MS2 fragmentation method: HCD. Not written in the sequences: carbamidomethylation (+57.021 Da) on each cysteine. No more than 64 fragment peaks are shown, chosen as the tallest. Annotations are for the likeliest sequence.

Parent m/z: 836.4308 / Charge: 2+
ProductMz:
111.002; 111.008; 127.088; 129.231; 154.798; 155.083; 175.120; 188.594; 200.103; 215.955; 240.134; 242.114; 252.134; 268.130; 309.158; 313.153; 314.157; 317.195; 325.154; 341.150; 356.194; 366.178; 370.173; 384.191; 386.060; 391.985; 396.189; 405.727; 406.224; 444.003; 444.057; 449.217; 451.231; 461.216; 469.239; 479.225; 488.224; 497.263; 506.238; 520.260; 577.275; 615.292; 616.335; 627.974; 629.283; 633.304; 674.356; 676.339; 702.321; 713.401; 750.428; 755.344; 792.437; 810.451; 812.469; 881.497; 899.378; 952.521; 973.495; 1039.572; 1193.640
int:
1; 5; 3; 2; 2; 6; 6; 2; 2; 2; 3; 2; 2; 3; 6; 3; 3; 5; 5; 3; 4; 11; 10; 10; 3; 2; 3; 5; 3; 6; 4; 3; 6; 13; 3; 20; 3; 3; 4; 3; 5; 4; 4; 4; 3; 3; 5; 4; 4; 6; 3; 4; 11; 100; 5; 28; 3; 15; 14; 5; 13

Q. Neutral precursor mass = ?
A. That works out to 1670.847 Da: (m/z − 1.00728) × 2.

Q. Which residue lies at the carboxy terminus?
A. Arginine (R).

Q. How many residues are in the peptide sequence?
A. Its length is 19 residues.

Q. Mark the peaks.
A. y8 (810.45), y9 (881.50), b6 (479.23), y10 (952.52), b6-H2O (461.22), y13 (1193.64), y8-H2O (792.44), internal PGSAA (384.19), internal GP (155.08), internal GPGP (309.16), y7 (713.40), a6 (451.23), y1 (175.12), y3 (317.20), b4 (325.15), y15++ (674.36), y11 (1039.57), b8-H2O (615.29), y6 (616.34), b9-H2O (702.32), b8 (633.30), internal PGSA (313.15), b3 (268.13), internal GP-CO (127.09), internal PGPGS (396.19), a3 (240.13), internal PGP (252.13), internal PGS (242.11)

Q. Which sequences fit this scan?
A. [Gln->pyro-Glu]-QGVGPGPGSAAPPGLEAAR
Confidence: 0.99

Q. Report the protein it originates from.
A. Mitotic-spindle organizing protein 2A (MZT2A, Q6P582), residues 4 to 22 (other genes whose proteins hold it: 1).

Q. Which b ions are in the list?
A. b3, b4, b6 and b8.

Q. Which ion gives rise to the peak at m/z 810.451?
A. The ion at m/z 810.451 is y8, corresponding to the last 8 residues (PPGLEAAR), charge 1+.

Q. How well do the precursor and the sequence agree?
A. From the calculated m/z, 836.4261, an error of +5.6 ppm follows.